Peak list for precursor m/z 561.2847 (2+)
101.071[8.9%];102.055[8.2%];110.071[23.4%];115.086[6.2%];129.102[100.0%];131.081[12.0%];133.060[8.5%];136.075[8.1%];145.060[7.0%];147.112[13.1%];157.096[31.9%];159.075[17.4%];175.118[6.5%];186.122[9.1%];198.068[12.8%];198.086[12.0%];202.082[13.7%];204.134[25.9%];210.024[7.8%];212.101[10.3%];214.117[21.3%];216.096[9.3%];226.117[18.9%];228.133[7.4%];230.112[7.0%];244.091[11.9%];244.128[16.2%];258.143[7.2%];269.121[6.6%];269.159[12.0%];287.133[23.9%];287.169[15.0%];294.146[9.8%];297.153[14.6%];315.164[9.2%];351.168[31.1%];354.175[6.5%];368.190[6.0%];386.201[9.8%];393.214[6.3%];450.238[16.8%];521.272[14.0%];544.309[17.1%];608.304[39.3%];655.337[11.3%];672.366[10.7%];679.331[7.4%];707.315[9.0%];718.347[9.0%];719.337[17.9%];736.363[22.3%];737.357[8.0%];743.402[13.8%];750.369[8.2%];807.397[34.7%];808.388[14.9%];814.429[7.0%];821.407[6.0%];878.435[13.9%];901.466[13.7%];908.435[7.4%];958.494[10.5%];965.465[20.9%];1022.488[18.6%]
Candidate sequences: no reliable match
Observed mass: 1120.555 Da

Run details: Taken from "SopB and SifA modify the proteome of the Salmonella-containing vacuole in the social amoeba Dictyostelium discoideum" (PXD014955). Species in the dataset: Dictyostelium discoideum and Salmonella enterica subsp. enterica serovar Typhimurium str. 14028S. The study asks how the Salmonella Typhimurium effectors SopB and SifA remodel the Salmonella-containing vacuole in the amoeba Dictyostelium discoideum. Fractions enriched in the vacuoles were isolated from amoebae infected with wild-type, sopB or sifA bacteria and analysed by gel-fractionated shotgun proteomics. Recorded for this sample: fraction: gel slice 2. Proteins were subjected to digestion with trypsin. The spectra come from Q Exactive, and fragmentation was by HCD.